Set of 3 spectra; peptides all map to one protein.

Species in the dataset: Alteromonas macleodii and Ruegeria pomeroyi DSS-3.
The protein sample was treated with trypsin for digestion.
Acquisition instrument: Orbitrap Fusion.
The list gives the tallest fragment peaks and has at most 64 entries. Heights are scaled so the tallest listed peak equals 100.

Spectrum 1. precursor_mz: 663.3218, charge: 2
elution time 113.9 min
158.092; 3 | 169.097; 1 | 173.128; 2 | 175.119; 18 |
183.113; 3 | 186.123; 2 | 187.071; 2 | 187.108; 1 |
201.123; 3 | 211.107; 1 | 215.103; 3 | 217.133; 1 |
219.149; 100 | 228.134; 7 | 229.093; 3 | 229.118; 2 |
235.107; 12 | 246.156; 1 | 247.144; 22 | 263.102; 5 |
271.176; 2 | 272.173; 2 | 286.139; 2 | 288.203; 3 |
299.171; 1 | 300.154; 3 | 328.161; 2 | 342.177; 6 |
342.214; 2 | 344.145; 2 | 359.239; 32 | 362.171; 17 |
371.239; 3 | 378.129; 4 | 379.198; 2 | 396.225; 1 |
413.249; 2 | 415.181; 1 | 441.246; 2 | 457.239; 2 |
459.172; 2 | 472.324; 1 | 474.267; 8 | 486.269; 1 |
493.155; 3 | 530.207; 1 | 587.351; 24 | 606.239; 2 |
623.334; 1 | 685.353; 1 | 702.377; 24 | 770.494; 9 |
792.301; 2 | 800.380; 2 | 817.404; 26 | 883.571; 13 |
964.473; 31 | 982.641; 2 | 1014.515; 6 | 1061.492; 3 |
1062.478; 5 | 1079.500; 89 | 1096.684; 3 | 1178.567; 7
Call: FVDFDDLDALR, probability 99%
Matched peaks: {"158.092": "y1-NH3+", "175.119": "y1+", "187.071": "int. DA", "187.108": "int. VD-CO", "201.123": "int. DL-CO", "215.103": "int. VD", "219.149": "a2+", "229.118": "int. DL", "235.107": "int. DF-CO", "247.144": "b2+", "263.102": "int. DF", "271.176": "y2-NH3+", "288.203": "y2+", "300.154": "int. LDA", "342.214": "y3-NH3+", "344.145": "int. DDL", "359.239": "y3+", "362.171": "b3+", "378.129": "int. DFD", "415.181": "int. DLDA", "457.239": "y4-NH3+", "459.172": "int. DDLD", "474.267": "y4+", "493.155": "int. DFDD", "587.351": "y5+", "685.353": "y6-NH3+", "702.377": "y6+", "800.380": "y7-NH3+", "817.404": "y7+", "964.473": "y8+", "1061.492": "y9-H2O+", "1062.478": "y9-NH3+", "1079.500": "y9+", "1178.567": "y10+"}

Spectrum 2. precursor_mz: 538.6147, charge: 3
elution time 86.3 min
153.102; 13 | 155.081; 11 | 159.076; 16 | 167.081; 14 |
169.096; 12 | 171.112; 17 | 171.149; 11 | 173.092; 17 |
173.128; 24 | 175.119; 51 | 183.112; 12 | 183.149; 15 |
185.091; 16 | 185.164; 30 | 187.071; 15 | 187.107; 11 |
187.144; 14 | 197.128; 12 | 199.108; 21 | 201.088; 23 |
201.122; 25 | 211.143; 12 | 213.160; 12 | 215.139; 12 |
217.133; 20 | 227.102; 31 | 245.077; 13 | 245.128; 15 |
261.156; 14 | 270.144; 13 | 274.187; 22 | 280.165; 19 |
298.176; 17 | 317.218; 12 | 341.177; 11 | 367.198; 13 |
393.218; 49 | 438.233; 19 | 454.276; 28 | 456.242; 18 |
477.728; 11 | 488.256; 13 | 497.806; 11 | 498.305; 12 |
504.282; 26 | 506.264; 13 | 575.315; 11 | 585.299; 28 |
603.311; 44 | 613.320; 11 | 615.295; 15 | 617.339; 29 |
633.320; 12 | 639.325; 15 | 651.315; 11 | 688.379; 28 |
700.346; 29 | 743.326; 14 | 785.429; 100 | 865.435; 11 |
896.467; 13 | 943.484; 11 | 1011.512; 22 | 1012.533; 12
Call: FPSLSAPEPAYHGLK, probability 99%
Matched peaks: {"217.133": "a2+", "245.128": "b2+", "280.165": "int. PSL-H2O", "298.176": "int. PSL", "317.218": "y3+", "393.218": "y7++", "454.276": "y4+", "456.242": "int. PSLSA", "506.264": "y9++", "575.315": "a6+", "585.299": "y11++", "603.311": "b6+", "617.339": "y5+", "639.325": "int. PAYHGL", "688.379": "y6+", "785.429": "y7+", "896.467": "y8-H2O+"}

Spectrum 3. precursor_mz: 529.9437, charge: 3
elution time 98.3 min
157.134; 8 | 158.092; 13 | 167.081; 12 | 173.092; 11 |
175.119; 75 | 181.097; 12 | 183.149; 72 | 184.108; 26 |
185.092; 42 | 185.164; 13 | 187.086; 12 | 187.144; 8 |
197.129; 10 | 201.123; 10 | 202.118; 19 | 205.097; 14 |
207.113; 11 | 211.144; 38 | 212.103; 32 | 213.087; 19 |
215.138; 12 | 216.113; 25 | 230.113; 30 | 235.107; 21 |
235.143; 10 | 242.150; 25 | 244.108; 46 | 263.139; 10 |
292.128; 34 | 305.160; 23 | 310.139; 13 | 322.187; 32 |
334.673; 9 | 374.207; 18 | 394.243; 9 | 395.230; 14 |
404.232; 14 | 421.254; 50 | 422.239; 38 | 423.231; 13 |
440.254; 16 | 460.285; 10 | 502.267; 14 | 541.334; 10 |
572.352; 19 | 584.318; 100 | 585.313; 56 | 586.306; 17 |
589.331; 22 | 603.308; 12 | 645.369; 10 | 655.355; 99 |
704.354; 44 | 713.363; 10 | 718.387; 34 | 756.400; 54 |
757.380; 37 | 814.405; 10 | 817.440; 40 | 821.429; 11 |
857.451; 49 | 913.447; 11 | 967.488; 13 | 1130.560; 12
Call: QTPIYQTTAYVFR, probability 99%
Matched peaks: {"158.092": "y1-NH3+", "173.092": "int. TA", "175.119": "y1+", "183.149": "int. PI-CO", "202.118": "a2+", "207.113": "int. AY-CO", "211.144": "int. PI", "212.103": "b2-H2O+", "213.087": "b2-NH3+", "230.113": "b2+", "235.107": "int. AY", "235.143": "int. YV-CO", "263.139": "int. YV", "292.128": "int. YQ", "305.160": "y2-NH3+", "310.139": "b3-NH3+", "322.187": "y2+", "374.207": "int. PIY", "404.232": "y3-NH3+", "421.254": "y3+", "422.239": "b4-H2O+", "440.254": "b4+", "502.267": "int. PIYQ", "584.318": "y4+", "603.308": "b5+", "655.355": "y5+", "713.363": "b6-H2O+", "756.400": "y6+", "814.405": "b7-H2O+", "857.451": "y7+", "1130.560": "y9-H2O+"}

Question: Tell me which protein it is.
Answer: O-acetylhomoserine aminocarboxypropyltransferase (SPO1431, Q5LTI3, Ruegeria pomeroyi).

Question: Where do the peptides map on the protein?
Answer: QTPIYQTTAYVFR (28-40), FVDFDDLDALR (133-143), FPSLSAPEPAYHGLK (237-251).

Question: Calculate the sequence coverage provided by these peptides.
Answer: 39 of 430 residues (9%).